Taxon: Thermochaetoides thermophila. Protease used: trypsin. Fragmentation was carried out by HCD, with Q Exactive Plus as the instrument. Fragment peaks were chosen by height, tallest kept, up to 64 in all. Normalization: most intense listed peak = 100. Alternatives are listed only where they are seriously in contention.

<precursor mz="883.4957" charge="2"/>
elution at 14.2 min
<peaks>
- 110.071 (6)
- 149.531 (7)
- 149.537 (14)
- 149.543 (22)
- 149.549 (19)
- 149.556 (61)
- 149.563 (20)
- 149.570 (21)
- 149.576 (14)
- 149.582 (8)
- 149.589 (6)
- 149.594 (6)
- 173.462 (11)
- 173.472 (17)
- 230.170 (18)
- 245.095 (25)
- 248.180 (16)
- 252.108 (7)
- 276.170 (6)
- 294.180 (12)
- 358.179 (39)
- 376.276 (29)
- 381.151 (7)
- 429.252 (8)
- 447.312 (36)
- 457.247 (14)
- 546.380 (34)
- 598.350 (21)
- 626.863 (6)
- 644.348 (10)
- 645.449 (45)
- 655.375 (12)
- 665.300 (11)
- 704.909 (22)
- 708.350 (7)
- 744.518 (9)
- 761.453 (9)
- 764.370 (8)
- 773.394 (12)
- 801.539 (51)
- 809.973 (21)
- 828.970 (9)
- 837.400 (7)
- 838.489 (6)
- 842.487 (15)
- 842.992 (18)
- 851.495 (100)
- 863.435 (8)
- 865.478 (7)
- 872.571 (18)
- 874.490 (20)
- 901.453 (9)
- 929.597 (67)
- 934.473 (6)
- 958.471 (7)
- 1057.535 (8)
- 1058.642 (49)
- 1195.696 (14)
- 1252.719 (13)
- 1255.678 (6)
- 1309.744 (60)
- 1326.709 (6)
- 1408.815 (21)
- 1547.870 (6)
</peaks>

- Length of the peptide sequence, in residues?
  16 residues in total.

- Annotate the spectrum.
  851.50: precursor-CH4SO++
929.60: y8
1309.74: y12
801.54: y6
1058.64: y9
645.45: y4
358.18: b3
447.31: y2
546.38: y3
376.28: y1
245.10: b2
704.91: y13++
598.35: y10++
1408.82: y13
809.97: y15++
874.49: precursor-H2O++
872.57: y7
230.17: whole tag
1195.70: y10
457.25: b4
1252.72: y11
773.39: b8-CH4SO
294.18: b3-CH4SO
655.38: y12++
644.35: b7-CH4SO
744.52: y5
761.45: y14++
901.45: b10-CH4SO
1057.54: b12-CH4SO
429.25: a4
381.15: int(GGHE)
958.47: b11-CH4SO
708.35: b7
252.11: int(GGH)
1255.68: b14-CH4SO
1326.71: b15-CH4SO
110.07: immonium H
626.86: y11++

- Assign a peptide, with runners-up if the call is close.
  M[Oxidation]PLVGGHEGAGVVVAK[TMT6plex], probability 99%